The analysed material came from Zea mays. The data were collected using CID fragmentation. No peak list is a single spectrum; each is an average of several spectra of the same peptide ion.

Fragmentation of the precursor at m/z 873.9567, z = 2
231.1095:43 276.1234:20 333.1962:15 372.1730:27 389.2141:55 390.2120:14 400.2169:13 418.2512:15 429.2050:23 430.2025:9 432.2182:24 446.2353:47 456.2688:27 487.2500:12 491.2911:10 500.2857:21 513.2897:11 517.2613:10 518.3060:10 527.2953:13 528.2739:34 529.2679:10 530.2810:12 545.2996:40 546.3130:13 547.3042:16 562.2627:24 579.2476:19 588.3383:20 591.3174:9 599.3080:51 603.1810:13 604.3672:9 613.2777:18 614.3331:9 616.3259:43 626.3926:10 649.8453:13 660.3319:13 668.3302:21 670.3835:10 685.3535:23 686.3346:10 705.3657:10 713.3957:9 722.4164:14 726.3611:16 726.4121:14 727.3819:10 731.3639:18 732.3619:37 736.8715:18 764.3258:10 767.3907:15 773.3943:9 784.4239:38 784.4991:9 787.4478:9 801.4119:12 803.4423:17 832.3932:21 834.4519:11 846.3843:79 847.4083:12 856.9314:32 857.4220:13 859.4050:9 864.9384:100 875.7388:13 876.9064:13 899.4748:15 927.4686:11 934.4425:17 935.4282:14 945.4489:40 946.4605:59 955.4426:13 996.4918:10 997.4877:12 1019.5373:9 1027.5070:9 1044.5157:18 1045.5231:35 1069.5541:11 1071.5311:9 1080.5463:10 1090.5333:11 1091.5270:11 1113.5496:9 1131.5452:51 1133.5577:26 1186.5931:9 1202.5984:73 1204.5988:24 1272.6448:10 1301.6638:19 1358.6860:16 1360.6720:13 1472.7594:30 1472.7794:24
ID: QFLGVASVVDAVEYLH (confident, 99%)
Modifications: none; Elemental formula: C81H123N19O24; Matched intensity: 48%; Backbone bonds with an ion: 12 of 15
Explained peaks:
b2: 276.1234
b3-NH3: 372.1730
b3: 389.2141
b3 isotope: 390.2120
b4-NH3: 429.2050
b4-NH3 isotope: 430.2025
y3: 432.2182
b4: 446.2353
b5-H2O: 527.2953
b5-NH3: 528.2739
b5-NH3 isotope: 529.2679
b5: 545.2996
a6: 588.3383
b6-NH3: 599.3080
b6: 616.3259
y5: 660.3319
b7-H2O: 685.3535
b7-NH3: 686.3346
y14-H2O++: 727.3819
y6: 731.3639
b8-H2O: 784.4239
y7: 846.3843
precursor-H2O++: 864.9384
y8-H2O: 927.4686
y8: 945.4489
y9: 1044.5157
b11-H2O: 1069.5541
y10-H2O: 1113.5496
y10: 1131.5452
b12: 1186.5931
y11: 1202.5984
y12: 1301.6638
y13: 1358.6860